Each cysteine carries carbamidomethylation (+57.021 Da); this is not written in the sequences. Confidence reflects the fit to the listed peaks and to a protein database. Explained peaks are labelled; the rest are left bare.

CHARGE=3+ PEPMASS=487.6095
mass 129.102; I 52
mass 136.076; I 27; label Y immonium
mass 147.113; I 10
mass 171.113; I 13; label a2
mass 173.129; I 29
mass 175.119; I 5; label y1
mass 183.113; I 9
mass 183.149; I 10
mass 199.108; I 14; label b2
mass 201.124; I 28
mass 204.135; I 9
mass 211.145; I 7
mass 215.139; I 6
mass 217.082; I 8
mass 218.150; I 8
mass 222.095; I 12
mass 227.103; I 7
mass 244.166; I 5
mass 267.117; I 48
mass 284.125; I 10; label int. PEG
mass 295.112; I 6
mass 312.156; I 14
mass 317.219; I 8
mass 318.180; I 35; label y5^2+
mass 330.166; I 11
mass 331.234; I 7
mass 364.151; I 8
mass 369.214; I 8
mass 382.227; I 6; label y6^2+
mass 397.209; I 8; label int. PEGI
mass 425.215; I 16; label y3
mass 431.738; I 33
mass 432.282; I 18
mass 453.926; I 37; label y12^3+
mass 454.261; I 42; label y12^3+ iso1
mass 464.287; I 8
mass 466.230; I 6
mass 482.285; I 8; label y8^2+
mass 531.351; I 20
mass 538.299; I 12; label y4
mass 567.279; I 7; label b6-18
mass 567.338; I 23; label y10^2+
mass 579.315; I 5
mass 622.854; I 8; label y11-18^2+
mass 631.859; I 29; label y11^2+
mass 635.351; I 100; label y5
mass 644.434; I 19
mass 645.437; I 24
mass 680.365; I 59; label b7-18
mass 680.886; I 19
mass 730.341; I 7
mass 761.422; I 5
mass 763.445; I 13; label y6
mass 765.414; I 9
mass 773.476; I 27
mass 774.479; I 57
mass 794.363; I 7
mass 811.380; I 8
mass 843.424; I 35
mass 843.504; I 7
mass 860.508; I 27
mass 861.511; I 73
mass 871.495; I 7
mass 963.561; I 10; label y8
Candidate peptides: {"TPEGISIKPLYSR": 0.99}
Elemental formula: C66H109N17O20
Mass error: +2.2 ppm
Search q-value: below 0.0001
Probably co-isolated: LSEIVTLAK [z=2] - y1 147.113, b2 201.124, y2 218.150, b3 330.166, y3 331.234, y4 432.282, y5 531.351, y6 644.434, y7 773.476, y8 860.508

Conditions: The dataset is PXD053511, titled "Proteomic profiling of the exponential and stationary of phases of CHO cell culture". The sample material stems from Cricetulus griseus. Cells treated briefly with cycloheximide, pelleted, RIPA lysis with sonication, semi-automated SP3 tryptic digestion; nano-LC C18 (50 cm PepMap) 140 min gradient, Orbitrap Eclipse positive-mode DDA with HCD, Orbitrap MS2. The proteins were cleaved with trypsin. How were the spectra acquired? On Orbitrap Eclipse, using HCD.